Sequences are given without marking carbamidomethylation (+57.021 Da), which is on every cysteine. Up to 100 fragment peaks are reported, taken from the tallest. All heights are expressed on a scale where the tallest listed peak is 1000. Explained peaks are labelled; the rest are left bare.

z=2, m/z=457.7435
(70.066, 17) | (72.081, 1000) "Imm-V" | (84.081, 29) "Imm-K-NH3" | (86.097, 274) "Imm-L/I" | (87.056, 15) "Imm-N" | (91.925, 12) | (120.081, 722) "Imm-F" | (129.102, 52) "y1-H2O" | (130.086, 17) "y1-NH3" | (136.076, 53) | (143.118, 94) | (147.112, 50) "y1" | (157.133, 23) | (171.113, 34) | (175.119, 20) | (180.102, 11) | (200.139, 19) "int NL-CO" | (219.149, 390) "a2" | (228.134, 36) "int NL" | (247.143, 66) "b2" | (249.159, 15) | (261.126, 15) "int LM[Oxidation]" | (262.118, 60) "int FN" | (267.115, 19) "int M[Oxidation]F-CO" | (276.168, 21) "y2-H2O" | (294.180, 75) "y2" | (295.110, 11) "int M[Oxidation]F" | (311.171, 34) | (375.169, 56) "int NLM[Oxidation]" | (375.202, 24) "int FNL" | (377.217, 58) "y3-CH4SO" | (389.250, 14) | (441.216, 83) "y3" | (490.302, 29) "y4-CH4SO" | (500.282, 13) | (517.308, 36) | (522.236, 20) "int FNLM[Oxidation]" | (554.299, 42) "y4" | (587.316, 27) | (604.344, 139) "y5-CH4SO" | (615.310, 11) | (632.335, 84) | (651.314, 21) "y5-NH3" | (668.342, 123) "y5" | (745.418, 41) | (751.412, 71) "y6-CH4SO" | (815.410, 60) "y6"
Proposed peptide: VFNLM[Oxidation]FK
Probability: 99%
Alternative assignments: nothing close
Mods: oxidation on M5; Formula: C44H67N9O10S; Mass error: -0.8 ppm; Bond coverage: 6 of 6

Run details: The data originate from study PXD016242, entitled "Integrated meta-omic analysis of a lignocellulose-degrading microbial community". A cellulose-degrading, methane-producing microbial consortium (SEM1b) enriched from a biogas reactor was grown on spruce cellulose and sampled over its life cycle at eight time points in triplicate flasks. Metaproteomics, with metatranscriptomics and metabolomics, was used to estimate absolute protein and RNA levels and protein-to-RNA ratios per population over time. Cells separated from substrate by centrifugation, bead-beating lysis, SDS-PAGE with each lane cut into 16 slices, in-gel trypsin digestion, C18 desalting; nanoLC-MS/MS on Q Exactive, 90 min gradient, data-dependent top-10, label-free quantification. Experimental condition: organism: SEM1b microbial consortium (Ruminiclostridium thermocellum, Coprothermobacter proteolyticus, Methanothermobacter thermautotrophicus and others); material: cells from culture; medium: spruce cellulose medium; time: 18 h. Enzyme used for proteolysis: trypsin. The peptide ions were fragmented by HCD; the mass spectrometer was Q Exactive.